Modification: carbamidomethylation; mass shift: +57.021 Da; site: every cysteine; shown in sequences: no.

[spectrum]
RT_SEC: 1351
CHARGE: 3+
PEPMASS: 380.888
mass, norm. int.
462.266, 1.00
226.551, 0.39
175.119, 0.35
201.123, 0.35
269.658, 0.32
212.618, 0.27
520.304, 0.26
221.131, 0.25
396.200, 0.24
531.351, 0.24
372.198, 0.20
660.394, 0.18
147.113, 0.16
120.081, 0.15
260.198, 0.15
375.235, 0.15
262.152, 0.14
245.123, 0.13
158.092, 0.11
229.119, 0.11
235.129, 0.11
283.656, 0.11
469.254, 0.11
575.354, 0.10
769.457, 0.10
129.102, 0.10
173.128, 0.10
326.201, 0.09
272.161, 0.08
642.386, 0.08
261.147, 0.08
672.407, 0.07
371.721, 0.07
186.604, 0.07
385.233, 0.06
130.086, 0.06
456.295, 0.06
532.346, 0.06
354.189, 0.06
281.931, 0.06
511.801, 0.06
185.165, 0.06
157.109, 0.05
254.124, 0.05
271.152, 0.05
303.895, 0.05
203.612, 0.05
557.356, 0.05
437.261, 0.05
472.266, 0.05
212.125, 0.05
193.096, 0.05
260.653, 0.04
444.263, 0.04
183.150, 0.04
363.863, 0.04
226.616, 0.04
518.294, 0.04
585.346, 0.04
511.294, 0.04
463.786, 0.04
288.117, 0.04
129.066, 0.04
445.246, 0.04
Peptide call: TNRPPISLSR
Assignment confidence: near certain
Modified residues: none; Theoretical neutral mass: 1139.6411 Da; Share of listed intensity explained: 49%; Cleavages seen: 8 of 9; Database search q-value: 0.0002; Observed mass: 1139.642 Da; Order taken from the database: N2-R3
Identified fragments: y1-18 (157.109); y1-17 (158.092); int IS-28 (173.128); y1 (175.119); b3^2 (186.604); int IS (201.123); b4-17^2 (226.616); b4^2 (235.129); y2-17 (245.123); y2 (262.152); int NR (271.152); b5^2 (283.656); b3-18 (354.189); b3 (372.198); y3 (375.235); y7^2 (385.233); y4-18 (444.263); y4-17 (445.246); y4 (462.266); b4 (469.254); y9-18^2 (511.294); y9^2 (520.304); y5 (575.354); y6 (672.407); y7 (769.457)

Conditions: Species sampled: Fomitopsis pinicola. For digestion, trypsin was used. Source instrument: Orbitrap Exploris 480.